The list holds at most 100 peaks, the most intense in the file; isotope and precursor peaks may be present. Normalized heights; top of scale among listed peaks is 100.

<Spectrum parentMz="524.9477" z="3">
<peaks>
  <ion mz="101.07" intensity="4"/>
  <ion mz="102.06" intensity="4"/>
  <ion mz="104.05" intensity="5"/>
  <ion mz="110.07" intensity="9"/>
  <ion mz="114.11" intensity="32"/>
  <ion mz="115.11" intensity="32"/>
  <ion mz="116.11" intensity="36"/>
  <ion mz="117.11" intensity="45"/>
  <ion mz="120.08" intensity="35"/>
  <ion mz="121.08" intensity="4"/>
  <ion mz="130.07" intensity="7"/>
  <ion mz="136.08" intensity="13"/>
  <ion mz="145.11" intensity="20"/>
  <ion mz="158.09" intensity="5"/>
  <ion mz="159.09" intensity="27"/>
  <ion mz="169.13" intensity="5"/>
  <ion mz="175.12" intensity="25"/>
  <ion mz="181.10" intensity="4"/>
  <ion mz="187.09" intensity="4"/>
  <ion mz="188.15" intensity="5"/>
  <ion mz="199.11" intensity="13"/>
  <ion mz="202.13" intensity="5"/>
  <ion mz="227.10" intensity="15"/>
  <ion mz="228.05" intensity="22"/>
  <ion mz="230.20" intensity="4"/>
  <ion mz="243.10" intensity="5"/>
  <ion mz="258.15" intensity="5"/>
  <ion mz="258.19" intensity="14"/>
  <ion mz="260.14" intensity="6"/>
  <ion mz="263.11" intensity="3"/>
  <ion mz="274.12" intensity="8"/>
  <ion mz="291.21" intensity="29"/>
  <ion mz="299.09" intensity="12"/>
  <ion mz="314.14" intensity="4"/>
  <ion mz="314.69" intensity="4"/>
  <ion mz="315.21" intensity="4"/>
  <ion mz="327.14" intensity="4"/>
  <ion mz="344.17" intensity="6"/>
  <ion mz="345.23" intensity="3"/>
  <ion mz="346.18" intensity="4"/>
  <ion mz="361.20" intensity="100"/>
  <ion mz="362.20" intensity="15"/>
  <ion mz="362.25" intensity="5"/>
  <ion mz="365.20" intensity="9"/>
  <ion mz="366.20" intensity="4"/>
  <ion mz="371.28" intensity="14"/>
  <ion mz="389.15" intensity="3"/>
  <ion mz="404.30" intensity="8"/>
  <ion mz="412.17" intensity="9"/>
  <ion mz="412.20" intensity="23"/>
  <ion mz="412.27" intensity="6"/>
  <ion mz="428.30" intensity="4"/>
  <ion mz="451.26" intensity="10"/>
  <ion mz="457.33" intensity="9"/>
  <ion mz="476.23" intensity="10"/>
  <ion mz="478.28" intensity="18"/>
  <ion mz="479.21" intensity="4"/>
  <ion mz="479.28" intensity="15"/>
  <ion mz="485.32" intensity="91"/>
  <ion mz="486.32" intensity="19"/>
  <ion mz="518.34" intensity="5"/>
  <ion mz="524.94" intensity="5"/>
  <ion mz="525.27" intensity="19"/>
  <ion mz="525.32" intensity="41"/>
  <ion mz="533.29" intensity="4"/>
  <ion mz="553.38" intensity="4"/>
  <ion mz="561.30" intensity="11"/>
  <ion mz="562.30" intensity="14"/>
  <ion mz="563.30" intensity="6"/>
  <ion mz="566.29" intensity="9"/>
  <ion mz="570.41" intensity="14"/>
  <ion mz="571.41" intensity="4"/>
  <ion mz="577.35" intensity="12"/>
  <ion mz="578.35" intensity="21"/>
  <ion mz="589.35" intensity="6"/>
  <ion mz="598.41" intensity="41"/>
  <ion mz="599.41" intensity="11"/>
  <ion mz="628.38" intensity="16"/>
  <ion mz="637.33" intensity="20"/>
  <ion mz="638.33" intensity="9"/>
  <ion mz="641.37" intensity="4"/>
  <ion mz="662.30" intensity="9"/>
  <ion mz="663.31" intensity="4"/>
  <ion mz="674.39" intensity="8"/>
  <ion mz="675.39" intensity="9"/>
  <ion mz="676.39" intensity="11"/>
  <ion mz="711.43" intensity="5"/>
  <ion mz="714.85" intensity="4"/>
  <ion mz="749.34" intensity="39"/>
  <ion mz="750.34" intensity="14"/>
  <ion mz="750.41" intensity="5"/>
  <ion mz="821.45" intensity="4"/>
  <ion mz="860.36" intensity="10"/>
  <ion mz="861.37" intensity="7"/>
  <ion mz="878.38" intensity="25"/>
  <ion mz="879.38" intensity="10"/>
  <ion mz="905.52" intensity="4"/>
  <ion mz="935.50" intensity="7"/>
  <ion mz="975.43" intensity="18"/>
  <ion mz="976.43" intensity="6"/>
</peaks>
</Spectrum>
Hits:
- (+144.10)-ILNLPESWDWR 99%
Modifications: an iTRAQ 4-plex tag on the N-terminus
Molecular formula: C71[13C]3H109N18[15N]O19
Monoisotopic mass: 1571.8218 Da
Precursor error: -0.3 ppm
Explained intensity: 57%
Bond coverage: 10 of 10
Termini: one end was not made by the enzyme
Order not fixed by the main ion series: none
Assigned peaks: 102.06 imm. E, 114.11 tag reporter, 115.11 tag reporter, 116.11 tag reporter, 117.11 tag reporter, 145.11 cleaved tag, 158.09 y1-NH3+, 159.09 imm. W, 175.12 y1+, 199.11 int PE-CO, 227.10 int PE, 230.20 a1+, 258.19 b1+, 274.12 int SW, 314.14 int PES, 344.17 y2-NH3+, 361.20 y2+, 362.20 y2+ M+1, 371.28 b2+, 389.15 int SWD, 457.33 a3+, 476.23 y3+, 479.21 y7-H2O++, 485.32 b3+, 486.32 b3+ M+1, 570.41 a4+, 571.41 a4+ M+1, 598.41 b4+, 599.41 b4+ M+1, 662.30 y4+, 663.31 y4+ M+1, 749.34 y5+, 750.34 y5+ M+1, 860.36 y6-H2O+, 861.37 y6-H2O+ M+1, 878.38 y6+, 879.38 y6+ M+1, 975.43 y7+, 976.43 y7+ M+1

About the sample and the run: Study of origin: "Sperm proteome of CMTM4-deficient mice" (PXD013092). Organism(s): Mus musculus. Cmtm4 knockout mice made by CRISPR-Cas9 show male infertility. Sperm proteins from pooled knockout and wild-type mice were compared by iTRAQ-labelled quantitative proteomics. Conditions of this sample: material: sperm; itraq mix: Cmtm4 knockout and wild type. Digestion was done with trypsin. Instrument = Q Exactive.